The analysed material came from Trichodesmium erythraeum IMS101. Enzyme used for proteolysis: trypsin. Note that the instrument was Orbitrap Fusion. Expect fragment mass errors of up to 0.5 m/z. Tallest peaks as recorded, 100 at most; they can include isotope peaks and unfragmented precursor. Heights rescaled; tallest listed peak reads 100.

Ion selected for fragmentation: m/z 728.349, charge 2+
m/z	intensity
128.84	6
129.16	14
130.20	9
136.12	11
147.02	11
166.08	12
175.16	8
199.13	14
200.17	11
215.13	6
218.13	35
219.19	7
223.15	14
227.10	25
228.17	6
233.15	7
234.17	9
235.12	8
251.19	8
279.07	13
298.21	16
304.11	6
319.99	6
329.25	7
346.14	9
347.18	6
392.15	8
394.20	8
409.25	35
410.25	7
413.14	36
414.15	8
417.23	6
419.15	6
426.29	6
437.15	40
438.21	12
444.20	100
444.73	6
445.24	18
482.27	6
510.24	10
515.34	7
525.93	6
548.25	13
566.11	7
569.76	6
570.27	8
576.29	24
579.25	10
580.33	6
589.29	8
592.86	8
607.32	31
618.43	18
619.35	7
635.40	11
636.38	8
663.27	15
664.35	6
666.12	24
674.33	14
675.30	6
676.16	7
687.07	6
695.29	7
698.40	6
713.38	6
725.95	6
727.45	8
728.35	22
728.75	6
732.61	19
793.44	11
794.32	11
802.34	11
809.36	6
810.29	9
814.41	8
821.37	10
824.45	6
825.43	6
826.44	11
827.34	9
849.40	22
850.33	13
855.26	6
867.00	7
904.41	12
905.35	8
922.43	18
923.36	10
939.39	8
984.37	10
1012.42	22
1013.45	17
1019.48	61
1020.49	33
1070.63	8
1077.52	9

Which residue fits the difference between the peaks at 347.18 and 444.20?
Gap of 97.02 observed, consistent with residue mass 97.05 for proline (P).

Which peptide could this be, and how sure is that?
ADIHPEWYPEAK
Est. probability: 99%

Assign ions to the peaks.
y1-H2O 129.16 | immonium Y 136.12 | y1 147.02 | y2 218.13 | y3-H2O 329.25 | y3 347.18 | a4 409.25 | b4-H2O 419.15 | y4-H2O 426.29 | b4 437.15 | b4 M+1 438.21 | y4 444.20 | y8++ 510.24 | y5-H2O 589.29 | y5 607.32 | y10++ or a6 635.40 | b6 663.27 | b6 M+1 664.35 | y6 793.44 | a7 821.37 | b7 849.40 | b7 M+1 850.33 | y7-H2O 904.41 | y7 922.43 | y7 M+1 923.36 | b8 1012.42 | b8 M+1 1013.45 | y8 1019.48 | y8 M+1 1020.49

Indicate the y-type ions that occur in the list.
y1, y2, y3, y4, y5, y6, y7 and y8.

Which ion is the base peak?
Peak at m/z 444.20, assigned y4: the last 4 residues (PEAK), charge 1+.

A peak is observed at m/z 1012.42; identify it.
That's b8 at m/z 1012.42, in other words the first 8 residues (ADIHPEWY), charge 1+.